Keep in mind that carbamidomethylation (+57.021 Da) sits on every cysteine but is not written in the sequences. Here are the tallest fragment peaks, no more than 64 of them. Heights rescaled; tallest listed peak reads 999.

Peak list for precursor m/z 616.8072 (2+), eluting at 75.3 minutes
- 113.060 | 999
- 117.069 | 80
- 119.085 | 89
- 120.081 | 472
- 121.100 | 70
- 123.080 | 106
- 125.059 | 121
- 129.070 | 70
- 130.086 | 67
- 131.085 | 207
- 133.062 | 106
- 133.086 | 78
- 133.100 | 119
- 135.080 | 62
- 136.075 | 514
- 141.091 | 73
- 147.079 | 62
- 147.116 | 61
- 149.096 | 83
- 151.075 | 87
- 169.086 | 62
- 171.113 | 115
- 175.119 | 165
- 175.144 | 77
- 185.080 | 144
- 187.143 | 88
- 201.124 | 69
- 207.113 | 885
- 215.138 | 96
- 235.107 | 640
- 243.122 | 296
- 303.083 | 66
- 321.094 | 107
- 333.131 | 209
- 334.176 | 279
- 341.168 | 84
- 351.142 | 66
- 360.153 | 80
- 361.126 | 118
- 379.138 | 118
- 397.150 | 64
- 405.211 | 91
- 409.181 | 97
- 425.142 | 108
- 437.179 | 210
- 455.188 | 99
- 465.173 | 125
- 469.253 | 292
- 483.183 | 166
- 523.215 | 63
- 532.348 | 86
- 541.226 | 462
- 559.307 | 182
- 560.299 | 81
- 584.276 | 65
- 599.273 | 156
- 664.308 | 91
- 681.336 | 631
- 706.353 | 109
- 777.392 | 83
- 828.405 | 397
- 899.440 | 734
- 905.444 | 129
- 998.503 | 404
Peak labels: 120.08 immonium F; 136.08 immonium Y; 171.11 internal VA; 175.12 y1; 207.11 a2; 235.11 b2; 334.18 b3; 341.17 y5^2; 360.15 internal FPD; 405.21 b4; 469.25 y3; 584.28 y4; 664.31 y5-NH3; 681.34 y5; 828.41 y6; 899.44 y7; 998.50 y8
Possible sequences:
#1 AYVAFPDFFR - 0.99
Monoisotopic mass: 1231.6026 Da
Error: -2.2 ppm
Intensity explained: 49%
Backbone bonds with an ion: 7 of 9
Observed mass: 1231.600 Da
Residues the ladder does not order: A1-Y2

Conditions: Sample species: Homo sapiens. The sample: material: laser-microdissected kidney biopsy tissue (FFPE); clinical group: idiopathic nephrotic syndrome. The protease here was trypsin. Peptides were fragmented with HCD and the spectra were recorded on Orbitrap Exploris 480.